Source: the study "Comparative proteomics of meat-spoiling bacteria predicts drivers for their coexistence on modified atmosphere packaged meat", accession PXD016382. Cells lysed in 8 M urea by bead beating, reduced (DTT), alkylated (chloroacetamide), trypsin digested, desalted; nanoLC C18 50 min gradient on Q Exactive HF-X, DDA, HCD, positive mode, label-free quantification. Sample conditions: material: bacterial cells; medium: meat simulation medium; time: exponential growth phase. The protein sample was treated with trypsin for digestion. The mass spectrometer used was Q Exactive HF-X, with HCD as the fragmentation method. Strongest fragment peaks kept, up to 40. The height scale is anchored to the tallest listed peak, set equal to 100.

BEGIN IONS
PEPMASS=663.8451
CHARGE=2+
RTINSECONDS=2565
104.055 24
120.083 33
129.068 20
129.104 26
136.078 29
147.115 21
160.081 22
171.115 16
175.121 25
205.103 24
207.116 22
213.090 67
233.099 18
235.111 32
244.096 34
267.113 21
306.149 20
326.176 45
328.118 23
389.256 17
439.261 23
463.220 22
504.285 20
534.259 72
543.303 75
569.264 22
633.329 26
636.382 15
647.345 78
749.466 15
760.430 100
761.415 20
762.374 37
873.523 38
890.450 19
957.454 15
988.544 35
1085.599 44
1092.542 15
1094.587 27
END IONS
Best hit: MTDTEIFDKVK [90%]
Modified residues: none | Molecular formula: C58H95N13O20S | Calculated monoisotopic mass: 1325.6537 Da | Mass error: +16.5 ppm | Intensity explained: 16% | Cleavages seen: 4 of 10 | Order not shown by the fragments: M1-T2, D3-E5, F7-V10
Fragment annotation: {"imm. F": 120.08, "y9": 1094.59, "y1-18": 129.10, "imm. M": 104.06, "a2": 205.10, "y1": 147.12, "b2": 233.10, "y5": 636.38, "y6": 749.47}
Probable second peptide in the scan: EHPTWFENGQEEDTIR/3 at m/z 663.31, with y1 175.12, b2 267.11, y3 389.26, y4 504.29, y5 633.33, y6 762.37